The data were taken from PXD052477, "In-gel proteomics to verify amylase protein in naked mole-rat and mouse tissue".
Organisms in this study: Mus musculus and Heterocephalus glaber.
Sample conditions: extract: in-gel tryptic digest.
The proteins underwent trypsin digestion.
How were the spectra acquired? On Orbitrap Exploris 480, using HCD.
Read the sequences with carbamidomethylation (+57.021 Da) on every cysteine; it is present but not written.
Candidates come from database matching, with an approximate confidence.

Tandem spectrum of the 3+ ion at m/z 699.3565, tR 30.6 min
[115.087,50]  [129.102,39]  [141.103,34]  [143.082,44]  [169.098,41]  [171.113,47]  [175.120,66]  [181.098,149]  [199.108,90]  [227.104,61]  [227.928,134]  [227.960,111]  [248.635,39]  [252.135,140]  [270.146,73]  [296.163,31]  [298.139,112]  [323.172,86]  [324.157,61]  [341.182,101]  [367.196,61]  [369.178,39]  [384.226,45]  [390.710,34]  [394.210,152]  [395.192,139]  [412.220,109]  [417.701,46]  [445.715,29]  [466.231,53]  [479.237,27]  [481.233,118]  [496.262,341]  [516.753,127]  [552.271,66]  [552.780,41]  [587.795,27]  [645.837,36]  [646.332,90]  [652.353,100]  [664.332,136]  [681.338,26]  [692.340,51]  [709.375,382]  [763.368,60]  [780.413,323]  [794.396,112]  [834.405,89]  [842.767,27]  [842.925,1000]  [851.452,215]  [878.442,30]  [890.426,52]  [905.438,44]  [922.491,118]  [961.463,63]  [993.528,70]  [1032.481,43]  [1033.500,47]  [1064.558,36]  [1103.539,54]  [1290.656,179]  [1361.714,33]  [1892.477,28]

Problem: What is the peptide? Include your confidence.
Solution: AAPTAPPEAPEAAAAAGGVPSHR, secure

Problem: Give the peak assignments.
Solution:
175.120	y1
496.262	y4
248.635	y4²⁺
652.353	y6
709.375	y7
780.413	y8
390.710	y8²⁺
851.452	y9
922.491	y10
993.528	y11
1064.558	y12
1290.656	y14
645.837	y14²⁺
1361.714	y15
794.396	y17²⁺
842.925	y18²⁺
878.442	y19²⁺
143.082	b2
341.182	b4
412.220	b5
1103.539	b12
961.463	b22²⁺
479.237	y4-NH3
692.340	y7-NH3
323.172	b4-H2O
394.210	b5-H2O
115.087	a2
384.226	a5
141.103	internal-AP-CO
169.098	internal-AP
171.113	internal-PT-CO
181.098	internal-PT-H2O
199.108	internal-PT
227.104	internal-PE
252.135	internal-APT-H2O
270.146	internal-APT
298.139	internal-PEA
324.157	internal-PPE
367.196	internal-PTAP
369.178	internal-APEA
395.192	internal-APPE

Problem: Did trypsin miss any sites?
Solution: Missed cleavages: none.

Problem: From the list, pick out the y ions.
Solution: y1, y4, y6, y7, y8, y9, y10, y11, y12, y14, y15, y17, y18 and y19.

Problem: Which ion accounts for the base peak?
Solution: m/z 842.925, ion y18²⁺, the last 18 residues (PPEAPEAAAAAGGVPSHR), charge 2+.

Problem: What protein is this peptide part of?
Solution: Triokinase/FMN cyclase (Tkfc, A0AAX6QS14, Heterocephalus glaber), residues 352 to 374 (other genes whose proteins hold it: 1).